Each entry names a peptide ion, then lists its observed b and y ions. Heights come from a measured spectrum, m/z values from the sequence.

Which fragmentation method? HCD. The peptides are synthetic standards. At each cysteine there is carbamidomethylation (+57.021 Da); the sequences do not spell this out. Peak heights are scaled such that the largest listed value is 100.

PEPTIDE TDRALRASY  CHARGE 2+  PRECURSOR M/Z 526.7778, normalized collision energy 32
182.081=31 "y1"
217.082=7 "b2"
269.113=13 "y2"
357.206=14 "b6^2"
373.183=6 "b3"
392.725=3 "b7^2"
418.741=100 "y7^2"
436.241=11 "b8^2"
476.254=5 "y8^2"
496.251=8 "y4"
557.304=6 "b5"
609.336=8 "y5"
680.373=26 "y6"

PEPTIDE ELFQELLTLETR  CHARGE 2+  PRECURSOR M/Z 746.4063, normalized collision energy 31
175.119=71 "y1"
243.134=28 "b2"
276.167=41 "y2"
518.293=24 "y4"
619.341=85 "y5"
732.425=100 "y6"
845.509=79 "y7"
974.552=100 "y8"
1102.610=54 "y9"
1249.679=51 "y10"

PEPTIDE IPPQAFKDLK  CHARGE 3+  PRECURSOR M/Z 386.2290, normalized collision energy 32
147.113=58 "y1"
211.144=11 "b2"
252.163=1 "y4^2"
260.197=100 "y2"
308.197=1 "b3"
325.697=1 "y5^2"
375.224=16 "y3"
425.245=4 "y7^2"
436.255=1 "b4"
449.245=5 "b8^2"
473.771=57 "y8^2"
503.319=11 "y4"
507.293=1 "b5"
522.298=26 "y9^2"
650.387=11 "y5"
721.424=36 "y6"
849.483=13 "y7"
897.483=3 "b8"
946.536=14 "y8"

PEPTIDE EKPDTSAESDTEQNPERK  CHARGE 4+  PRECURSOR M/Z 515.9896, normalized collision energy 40
147.113=7 "y1"
265.158=15 "y4^2"
303.214=15 "y2"
355.198=6 "b3"
386.209=5 "y6^2"
429.696=6 "b8^2"
432.257=4 "y3"
470.225=9 "b4"
501.254=17 "y8^2"
529.309=100 "y4"
530.725=21 "b10^2"
558.768=7 "y9^2"
571.272=6 "b5"
581.249=7 "b11^2"
602.284=20 "y10^2"
643.352=38 "y5"
658.304=10 "b6"
666.805=5 "y11^2"
729.341=6 "b7"
771.411=22 "y6"
858.384=6 "b8"
900.453=6 "y7"
1001.501=6 "y8"
1060.443=4 "b10"

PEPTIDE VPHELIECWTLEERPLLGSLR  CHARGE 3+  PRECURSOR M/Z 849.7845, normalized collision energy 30
175.119=18 "y1"
197.128=11 "b2"
288.203=3 "y2"
334.187=25 "b3"
456.293=10 "y8^2"
463.230=18 "b4"
520.814=19 "y9^2"
576.314=12 "b5"
641.878=6 "y11^2"
689.398=6 "b6"
692.401=5 "y12^2"
755.477=12 "y7"
818.441=6 "b7"
865.456=23 "y14^2"
929.978=60 "y15^2"
986.520=69 "y16^2"
1040.621=4 "y9"
1043.062=93 "y17^2"
1107.583=100 "y18^2"
1176.112=61 "y19^2"
1224.639=8 "y20^2"

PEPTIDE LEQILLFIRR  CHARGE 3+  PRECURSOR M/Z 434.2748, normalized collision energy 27
175.119=6 "y1"
243.134=11 "b2"
296.190=2 "y4^2"
331.220=1 "y2"
352.732=4 "y5^2"
371.193=3 "b3"
409.274=12 "y6^2"
444.304=1 "y3"
465.816=22 "y7^2"
484.277=1 "b4"
529.845=100 "y8^2"
591.373=2 "y4"
594.367=64 "y9^2"
597.361=1 "b5"
704.457=2 "y5"
817.541=2 "y6"

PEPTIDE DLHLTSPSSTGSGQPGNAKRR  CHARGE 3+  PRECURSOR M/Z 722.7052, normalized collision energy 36
175.119=17 "y1"
366.177=83 "b3"
399.738=4 "y7^2"
479.261=15 "b4"
580.309=5 "b5"
614.829=5 "y12^2"
658.345=6 "y13^2"
667.341=5 "b6"
750.387=93 "y15^2"
793.903=35 "y16^2"
798.469=6 "y7"
844.427=100 "y17^2"
900.969=65 "y18^2"
969.499=5 "y19^2"

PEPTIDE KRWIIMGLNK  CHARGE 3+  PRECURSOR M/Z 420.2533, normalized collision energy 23
147.113=25 "y1"
261.156=10 "y2"
281.655=9 "y5^2"
292.687=17 "b4^2"
338.197=4 "y6^2"
349.229=25 "b5^2"
374.240=4 "y3"
414.749=9 "b6^2"
431.261=58 "y4"
556.823=6 "b9^2"
562.302=100 "y5"
565.829=11 "y9^2"
584.367=21 "b4"
675.386=24 "y6"
697.451=10 "b5"

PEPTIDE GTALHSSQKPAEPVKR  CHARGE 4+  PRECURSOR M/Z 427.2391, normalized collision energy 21
159.076=10 "b2"
175.119=1 "y1"
230.114=1 "b3"
240.632=1 "b5^2"
250.171=14 "y4^2"
266.161=1 "y7^3"
303.214=2 "y2"
308.859=1 "y8^3"
314.692=1 "y5^2"
343.198=1 "b4"
350.211=1 "y6^2"
351.545=1 "y9^3"
380.556=1 "y10^3"
391.693=1 "b8^2"
398.737=20 "y7^2"
402.282=1 "y3"
403.207=1 "b12^3"
409.567=5 "y11^3"
435.558=1 "b13^3"
455.253=31 "y12^3"
455.741=1 "b9^2"
462.785=2 "y8^2"
480.257=1 "b5"
492.948=24 "y13^3"
499.335=6 "y4"
511.279=3 "b15^3"
516.627=100 "y14^3"
526.814=1 "y9^2"
539.786=1 "b11^2"
550.309=2 "y15^3"
567.289=1 "b6"
570.330=1 "y10^2"
604.307=6 "b12^2"
613.846=6 "y11^2"
628.378=1 "y5"
652.833=1 "b13^2"
654.321=1 "b7"
682.376=2 "y12^2"
699.415=1 "y6"
702.367=1 "b14^2"
782.379=2 "b8"
796.468=1 "y7"
910.474=1 "b9"

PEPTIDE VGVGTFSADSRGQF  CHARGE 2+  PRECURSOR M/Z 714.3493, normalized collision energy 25
157.097=13 "b2"
166.086=4 "y1"
256.166=18 "b3"
294.145=1 "y2"
313.187=13 "b4"
351.166=4 "y3"
414.235=12 "b5"
507.736=7 "y9^2"
539.270=1 "b11^2"
558.259=4 "y10^2"
561.303=13 "b6"
567.781=1 "b12^2"
586.770=9 "y11^2"
594.299=33 "y5"
631.810=36 "b13^2"
636.304=30 "y12^2"
648.335=3 "b7"
664.815=23 "y13^2"
709.326=32 "y6"
719.372=2 "b8"
780.363=45 "y7"
834.399=7 "b9"
867.396=100 "y8"
921.431=14 "b10"
1014.464=72 "y9"
1077.532=5 "b11"
1115.512=27 "y10"
1134.554=2 "b12"
1172.533=61 "y11"
1262.612=1 "b13"
1271.601=3 "y12"
1328.623=4 "y13"

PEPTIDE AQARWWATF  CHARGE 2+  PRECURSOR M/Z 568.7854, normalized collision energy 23
166.086=43 "y1"
200.103=14 "b2"
267.134=69 "y2"
271.140=4 "b3"
338.171=8 "y3"
400.204=4 "b6^2"
427.241=5 "b4"
435.722=14 "b7^2"
486.246=46 "b8^2"
524.250=4 "y4"
613.320=8 "b5"
799.400=31 "b6"
866.431=4 "y6"
870.437=100 "b7"
937.468=22 "y7"
971.485=38 "b8"